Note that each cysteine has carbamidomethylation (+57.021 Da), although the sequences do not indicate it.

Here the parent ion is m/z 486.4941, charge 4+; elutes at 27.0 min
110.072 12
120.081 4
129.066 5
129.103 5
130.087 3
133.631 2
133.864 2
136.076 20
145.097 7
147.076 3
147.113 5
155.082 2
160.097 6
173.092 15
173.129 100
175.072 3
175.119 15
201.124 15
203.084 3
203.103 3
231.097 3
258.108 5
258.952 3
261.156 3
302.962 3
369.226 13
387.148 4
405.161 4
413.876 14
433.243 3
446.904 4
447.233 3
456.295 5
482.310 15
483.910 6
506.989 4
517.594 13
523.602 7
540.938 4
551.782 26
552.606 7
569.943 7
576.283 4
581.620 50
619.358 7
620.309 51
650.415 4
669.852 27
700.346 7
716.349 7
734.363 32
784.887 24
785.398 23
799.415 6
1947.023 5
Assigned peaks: 110.07 (imm(H)); 136.08 (imm(Y)); 147.08 (internal SS-CO); 155.08 (internal PG); 173.13 (a2); 175.07 (internal SS); 175.12 (y1); 201.12 (b2); 203.10 (internal TE-CO); 231.10 (internal TE); 405.16 (internal SSTE); 413.88 (y10^3+); 446.90 (y11^3+); 523.60 (y13^3+); 551.78 (y9^2+); 552.61 (y14^3+); 581.62 (y15^3+); 620.31 (y10^2+); 669.85 (y11^2+); 716.35 (y6); 734.36 (y12^2+); 784.89 (y13^2+)
Call: SLSSTEVHMVRPGYSHR
How sure: 99%
Modifications: none; Precursor error: -0.3 ppm; Backbone bonds with an ion: 9 of 16; Protein: Protein associated with UVRAG as autophagy enhancer (RUBCNL, Q9H714); Precursor neutral mass: 1941.947 Da; Residues the ladder does not order: S1-L2, M9-R11, P12-H16

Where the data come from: Sample organism: Homo sapiens. Fragmentation = HCD.